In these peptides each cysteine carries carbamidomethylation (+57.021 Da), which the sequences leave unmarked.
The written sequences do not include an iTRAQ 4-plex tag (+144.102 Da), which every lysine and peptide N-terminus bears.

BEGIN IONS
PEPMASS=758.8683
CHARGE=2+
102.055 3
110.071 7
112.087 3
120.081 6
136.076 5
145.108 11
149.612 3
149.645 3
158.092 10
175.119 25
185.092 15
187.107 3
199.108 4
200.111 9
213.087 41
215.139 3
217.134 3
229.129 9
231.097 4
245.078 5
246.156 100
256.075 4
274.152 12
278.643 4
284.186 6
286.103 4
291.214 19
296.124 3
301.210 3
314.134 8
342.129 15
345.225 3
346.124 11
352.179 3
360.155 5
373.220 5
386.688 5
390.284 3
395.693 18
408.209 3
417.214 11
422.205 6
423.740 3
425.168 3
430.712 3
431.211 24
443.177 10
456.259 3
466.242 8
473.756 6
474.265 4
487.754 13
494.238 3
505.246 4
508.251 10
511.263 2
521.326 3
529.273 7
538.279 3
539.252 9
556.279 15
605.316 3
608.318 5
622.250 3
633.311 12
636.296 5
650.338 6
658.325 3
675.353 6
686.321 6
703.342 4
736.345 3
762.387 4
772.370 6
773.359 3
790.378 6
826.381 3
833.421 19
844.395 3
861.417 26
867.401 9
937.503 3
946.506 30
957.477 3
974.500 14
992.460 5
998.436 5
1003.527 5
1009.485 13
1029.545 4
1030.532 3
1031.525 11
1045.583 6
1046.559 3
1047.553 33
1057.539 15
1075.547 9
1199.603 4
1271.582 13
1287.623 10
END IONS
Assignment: EGYRPFDFDAR (prob. 99%)
Molecular formula: C66[13C]3H97N18[15N]O20
Error: -0.5 ppm
Intensity explained: 32%
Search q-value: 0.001
Peak labels:
| m/z | ion |
|---|---|
| 175.12 | y1 |
| 246.16 | y2 |
| 508.25 | y4 |
| 867.40 | y7 |
| 274.15 | b1 |
| 494.24 | b3 |
| 650.34 | b4 |
| 1009.49 | b7 |
| 505.25 | b7(2+) |
| 1271.58 | b9 |
| 636.30 | b9(2+) |
| 158.09 | y1-17 |
| 229.13 | y2-17 |
| 633.31 | b4-17 |
| 992.46 | b7-17 |
| 466.24 | a3 |
| 360.16 | int. PFD |
| 622.25 | int. PFDFD |
| 102.06 | immonium E |
| 112.09 | immonium R-17 |
| 120.08 | immonium F |
| 136.08 | immonium Y |
| 145.11 | intact tag |

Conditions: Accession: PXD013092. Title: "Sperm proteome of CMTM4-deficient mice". Organism of origin: Mus musculus. Sample conditions: material: sperm; itraq mix: Cmtm4 knockout and wild type. Proteins were proteolysed with trypsin. The instrument used was Q Exactive.